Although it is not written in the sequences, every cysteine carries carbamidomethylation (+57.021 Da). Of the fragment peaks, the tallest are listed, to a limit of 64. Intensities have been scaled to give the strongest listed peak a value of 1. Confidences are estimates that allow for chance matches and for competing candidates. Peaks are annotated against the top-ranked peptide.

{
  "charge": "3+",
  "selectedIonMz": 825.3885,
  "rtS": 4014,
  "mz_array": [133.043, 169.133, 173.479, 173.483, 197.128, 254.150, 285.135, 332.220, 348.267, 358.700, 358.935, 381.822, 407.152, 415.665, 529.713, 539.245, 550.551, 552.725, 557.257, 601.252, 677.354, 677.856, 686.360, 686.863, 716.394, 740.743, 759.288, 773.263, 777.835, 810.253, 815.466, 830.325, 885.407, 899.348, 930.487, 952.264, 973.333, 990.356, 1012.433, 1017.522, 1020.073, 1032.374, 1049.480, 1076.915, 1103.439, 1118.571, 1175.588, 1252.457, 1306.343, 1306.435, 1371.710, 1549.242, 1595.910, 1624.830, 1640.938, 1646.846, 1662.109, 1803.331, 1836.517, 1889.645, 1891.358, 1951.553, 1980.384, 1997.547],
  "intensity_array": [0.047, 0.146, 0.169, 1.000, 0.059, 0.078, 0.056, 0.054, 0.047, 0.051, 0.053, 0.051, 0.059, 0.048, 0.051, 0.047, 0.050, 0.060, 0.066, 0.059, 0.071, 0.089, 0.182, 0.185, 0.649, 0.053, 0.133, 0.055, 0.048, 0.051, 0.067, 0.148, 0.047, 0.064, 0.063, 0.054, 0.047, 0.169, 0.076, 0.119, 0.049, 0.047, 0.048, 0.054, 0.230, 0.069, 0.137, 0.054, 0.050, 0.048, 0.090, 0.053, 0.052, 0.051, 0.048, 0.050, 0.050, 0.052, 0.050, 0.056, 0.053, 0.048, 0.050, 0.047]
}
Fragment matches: 133.043: imm C(cam), 169.133: int PV-CO, 197.128: int PV, 254.150: int PVG, 285.135: b2, 358.700: y7^2, 407.152: b7-NH3^2, 415.665: b7^2, 557.257: int PVGTSD, 677.354: y14-H2O^2, 677.856: y14-H2O^2+i, 686.360: y14^2, 686.863: y14^2+i, 716.394: y7, 759.288: b6, 815.466: y8, 830.325: b7, 930.487: y9, 973.333: b8-NH3, 990.356: b8, 1012.433: b19-NH3^2, 1017.522: y10, 1103.439: b9, 1118.571: y11, 1175.588: y12, 1371.710: y14
Ranked matches: {"FHCEGQACLPVGTSDVPGQSTVK": "99%"}
Mods: only the fixed ones; Precursor error: +2.9 ppm; Organism: Chlamydomonas reinhardtii; Observed mass: 2473.144 Da; Order taken from the database: F1-H2, C3-Q6, P10-V11, P17-K23

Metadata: Sampled organism(s): Chlamydomonas reinhardtii. Experimental condition: material: soluble secretome of mating gametes; extract: SDS-PAGE gel slice, tryptic digest. Digestion: trypsin. Measured on Orbitrap Fusion (HCD).